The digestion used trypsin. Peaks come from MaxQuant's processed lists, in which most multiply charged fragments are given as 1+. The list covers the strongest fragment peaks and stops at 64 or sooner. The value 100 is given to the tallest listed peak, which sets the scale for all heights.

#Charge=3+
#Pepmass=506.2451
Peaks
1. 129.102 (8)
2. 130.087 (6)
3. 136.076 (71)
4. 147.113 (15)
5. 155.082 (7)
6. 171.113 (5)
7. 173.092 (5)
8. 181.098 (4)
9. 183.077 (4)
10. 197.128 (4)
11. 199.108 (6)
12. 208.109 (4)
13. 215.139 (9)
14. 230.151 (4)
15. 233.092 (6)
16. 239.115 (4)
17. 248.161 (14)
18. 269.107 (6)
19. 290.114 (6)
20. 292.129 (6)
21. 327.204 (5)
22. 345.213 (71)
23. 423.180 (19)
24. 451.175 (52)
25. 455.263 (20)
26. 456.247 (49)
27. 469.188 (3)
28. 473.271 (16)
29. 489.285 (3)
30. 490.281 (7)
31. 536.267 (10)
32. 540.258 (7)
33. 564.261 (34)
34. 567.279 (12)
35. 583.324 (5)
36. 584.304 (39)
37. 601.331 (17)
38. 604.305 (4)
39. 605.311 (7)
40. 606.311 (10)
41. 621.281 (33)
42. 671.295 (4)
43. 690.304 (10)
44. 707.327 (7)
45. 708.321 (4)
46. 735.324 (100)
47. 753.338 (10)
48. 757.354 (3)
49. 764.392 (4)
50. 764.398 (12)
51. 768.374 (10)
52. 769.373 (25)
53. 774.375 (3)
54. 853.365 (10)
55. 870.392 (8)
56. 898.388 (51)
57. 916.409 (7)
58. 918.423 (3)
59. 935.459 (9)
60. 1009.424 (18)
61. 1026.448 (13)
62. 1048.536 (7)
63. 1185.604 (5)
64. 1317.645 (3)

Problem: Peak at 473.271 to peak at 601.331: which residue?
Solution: The two peaks differ by 128.060; this matches glutamine (Q), residue mass 128.059.

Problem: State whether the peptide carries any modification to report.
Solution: Nope.

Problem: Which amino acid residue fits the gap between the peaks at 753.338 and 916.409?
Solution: A difference of 163.071 is observed; it matches tyrosine (Y), residue mass 163.063.

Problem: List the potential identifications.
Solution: EAMHLGNYQQPTK
Estimated confidence: 99%

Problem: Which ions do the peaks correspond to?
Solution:
147.113 → y1
248.161 → y2
345.213 → y3
473.271 → y4
601.331 → y5
764.392 → y6
935.459 → y8
1048.536 → y9
1185.604 → y10
469.188 → b4
753.338 → b7
916.409 → b8
129.102 → y1-H2O
130.087 → y1-NH3
230.151 → y2-H2O
327.204 → y3-H2O
455.263 → y4-H2O
456.247 → y4-NH3
583.324 → y5-H2O
584.304 → y5-NH3
918.423 → y8-NH3
183.077 → b2-H2O
451.175 → b4-H2O
564.261 → b5-H2O
621.281 → b6-H2O
735.324 → b7-H2O
898.388 → b8-H2O
1026.448 → b9-H2O
173.092 → a2
171.113 → internal LG
181.098 → internal PT-H2O
199.108 → internal PT
269.107 → internal MH
292.129 → internal YQ
136.076 → Y immonium

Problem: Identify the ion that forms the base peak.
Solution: The signal at m/z 735.324 corresponds to b7-H2O, namely the first 7 residues (EAMHLGN), charge 1+ after loss of water.

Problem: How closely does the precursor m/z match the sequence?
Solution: Calculated m/z 506.2453 implies an error of -0.4 ppm.

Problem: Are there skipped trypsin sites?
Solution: None present.

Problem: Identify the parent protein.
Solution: Uncharacterized protein LOC113501503 (LOC113501503, A0A7E5WCM8, Trichoplusia ni), residues 111 to 123.